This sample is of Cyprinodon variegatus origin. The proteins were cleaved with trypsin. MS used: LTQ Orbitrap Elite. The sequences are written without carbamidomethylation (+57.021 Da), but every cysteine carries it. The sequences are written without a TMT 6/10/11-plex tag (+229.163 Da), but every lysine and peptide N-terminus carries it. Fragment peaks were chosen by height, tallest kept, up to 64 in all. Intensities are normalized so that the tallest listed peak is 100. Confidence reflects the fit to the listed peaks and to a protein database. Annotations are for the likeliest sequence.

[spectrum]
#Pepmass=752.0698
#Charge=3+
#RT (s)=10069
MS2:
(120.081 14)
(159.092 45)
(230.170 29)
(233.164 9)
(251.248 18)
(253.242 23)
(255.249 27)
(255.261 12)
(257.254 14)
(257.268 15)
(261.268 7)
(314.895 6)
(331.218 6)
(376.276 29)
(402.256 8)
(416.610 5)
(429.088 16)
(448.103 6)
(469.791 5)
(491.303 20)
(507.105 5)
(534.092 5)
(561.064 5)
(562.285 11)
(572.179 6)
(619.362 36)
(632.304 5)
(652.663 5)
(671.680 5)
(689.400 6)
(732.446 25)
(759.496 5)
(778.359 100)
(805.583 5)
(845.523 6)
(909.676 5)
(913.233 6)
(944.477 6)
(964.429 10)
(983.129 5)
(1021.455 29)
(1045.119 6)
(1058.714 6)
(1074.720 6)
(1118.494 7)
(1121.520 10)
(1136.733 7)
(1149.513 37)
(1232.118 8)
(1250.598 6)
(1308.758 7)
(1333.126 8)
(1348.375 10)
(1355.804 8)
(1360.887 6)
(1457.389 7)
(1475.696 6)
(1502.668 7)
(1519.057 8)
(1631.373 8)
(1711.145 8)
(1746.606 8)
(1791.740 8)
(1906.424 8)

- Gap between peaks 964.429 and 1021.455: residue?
  The difference is 57.026, which corresponds to glycine (G), residue mass 57.021.

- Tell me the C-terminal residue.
  It is lysine (K).

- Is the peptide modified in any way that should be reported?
  The answer is no.

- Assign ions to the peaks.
  imm F (120.081), imm W (159.092), intact tag (230.170), b1 (331.218), y1 (376.276), b2 (402.256), y2 (491.303), b3 (562.285), y3 (619.362), y4 (732.446), b5 (778.359), y5 (845.523), b6 (964.429), b7 (1021.455), a8 (1121.520), b8 (1149.513)

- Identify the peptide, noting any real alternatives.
  1) TACTDWGQLFLIQDK - very strong

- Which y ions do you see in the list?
  y1, y2, y3, y4 and y5.

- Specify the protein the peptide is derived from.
  Solute carrier family 37 member 4a (A0A3Q2CRZ8), residues 241 to 255.

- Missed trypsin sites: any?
  There are none.